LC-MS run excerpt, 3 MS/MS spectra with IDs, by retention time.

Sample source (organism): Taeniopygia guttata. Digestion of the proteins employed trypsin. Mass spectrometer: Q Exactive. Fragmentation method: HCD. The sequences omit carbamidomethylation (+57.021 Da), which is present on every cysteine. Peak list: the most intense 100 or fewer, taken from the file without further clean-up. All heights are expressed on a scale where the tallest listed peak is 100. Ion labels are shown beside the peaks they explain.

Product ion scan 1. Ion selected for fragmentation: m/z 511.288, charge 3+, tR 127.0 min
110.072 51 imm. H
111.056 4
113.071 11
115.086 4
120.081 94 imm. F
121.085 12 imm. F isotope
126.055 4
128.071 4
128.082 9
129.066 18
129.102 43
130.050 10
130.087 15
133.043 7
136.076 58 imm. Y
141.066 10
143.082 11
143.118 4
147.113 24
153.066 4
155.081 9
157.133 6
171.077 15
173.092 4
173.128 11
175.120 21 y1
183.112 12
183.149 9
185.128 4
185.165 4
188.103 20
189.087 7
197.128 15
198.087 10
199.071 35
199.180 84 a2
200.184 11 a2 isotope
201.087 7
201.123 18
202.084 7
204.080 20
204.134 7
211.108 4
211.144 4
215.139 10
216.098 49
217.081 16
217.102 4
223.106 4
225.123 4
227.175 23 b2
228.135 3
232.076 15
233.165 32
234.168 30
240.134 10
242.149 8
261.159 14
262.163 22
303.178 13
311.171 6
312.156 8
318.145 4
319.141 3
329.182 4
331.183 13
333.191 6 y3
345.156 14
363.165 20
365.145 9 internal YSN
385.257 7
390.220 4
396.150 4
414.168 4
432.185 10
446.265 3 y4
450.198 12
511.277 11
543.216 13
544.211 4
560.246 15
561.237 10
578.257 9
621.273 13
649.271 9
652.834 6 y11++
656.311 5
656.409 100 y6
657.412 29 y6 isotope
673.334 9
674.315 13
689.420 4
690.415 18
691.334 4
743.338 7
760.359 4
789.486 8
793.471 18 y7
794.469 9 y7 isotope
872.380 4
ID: LLYSNFHPLLTGR selected as M+1 (probable)

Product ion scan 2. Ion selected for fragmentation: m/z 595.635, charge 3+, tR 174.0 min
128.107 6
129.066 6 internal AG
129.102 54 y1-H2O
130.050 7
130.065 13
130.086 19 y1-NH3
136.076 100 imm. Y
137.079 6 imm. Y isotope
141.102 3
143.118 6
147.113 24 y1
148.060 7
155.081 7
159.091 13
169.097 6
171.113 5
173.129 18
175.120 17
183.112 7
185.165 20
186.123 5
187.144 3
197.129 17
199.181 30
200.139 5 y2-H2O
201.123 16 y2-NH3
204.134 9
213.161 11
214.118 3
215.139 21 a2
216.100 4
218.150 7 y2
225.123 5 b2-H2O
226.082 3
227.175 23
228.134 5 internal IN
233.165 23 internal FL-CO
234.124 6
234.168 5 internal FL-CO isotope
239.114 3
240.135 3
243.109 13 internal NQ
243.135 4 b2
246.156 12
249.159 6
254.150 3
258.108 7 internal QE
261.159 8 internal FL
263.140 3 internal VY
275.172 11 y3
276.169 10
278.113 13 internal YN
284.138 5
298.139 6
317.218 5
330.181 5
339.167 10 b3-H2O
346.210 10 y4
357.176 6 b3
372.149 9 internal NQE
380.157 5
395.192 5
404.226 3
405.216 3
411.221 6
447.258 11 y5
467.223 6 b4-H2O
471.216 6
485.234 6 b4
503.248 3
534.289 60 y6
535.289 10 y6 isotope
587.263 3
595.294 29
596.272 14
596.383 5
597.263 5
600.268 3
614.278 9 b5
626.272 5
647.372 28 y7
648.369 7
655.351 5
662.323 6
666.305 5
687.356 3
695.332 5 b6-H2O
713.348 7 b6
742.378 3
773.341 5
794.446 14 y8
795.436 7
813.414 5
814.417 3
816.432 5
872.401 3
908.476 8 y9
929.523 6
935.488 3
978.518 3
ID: EINQEVYNFLSTAGAK selected as M+1 (secure)

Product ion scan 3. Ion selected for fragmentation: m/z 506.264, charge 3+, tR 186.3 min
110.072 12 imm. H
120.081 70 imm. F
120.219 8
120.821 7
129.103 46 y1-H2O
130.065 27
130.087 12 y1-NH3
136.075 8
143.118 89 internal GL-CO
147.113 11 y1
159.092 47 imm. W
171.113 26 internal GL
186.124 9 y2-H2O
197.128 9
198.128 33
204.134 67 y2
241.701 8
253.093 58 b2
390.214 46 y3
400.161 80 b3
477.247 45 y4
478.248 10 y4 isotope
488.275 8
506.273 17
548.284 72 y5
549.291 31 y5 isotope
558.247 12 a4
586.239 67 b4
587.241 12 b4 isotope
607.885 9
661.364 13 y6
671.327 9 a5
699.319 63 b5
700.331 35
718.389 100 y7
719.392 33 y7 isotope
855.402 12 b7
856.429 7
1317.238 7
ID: DHFWLVGLASWGK selected as M+1 (secure)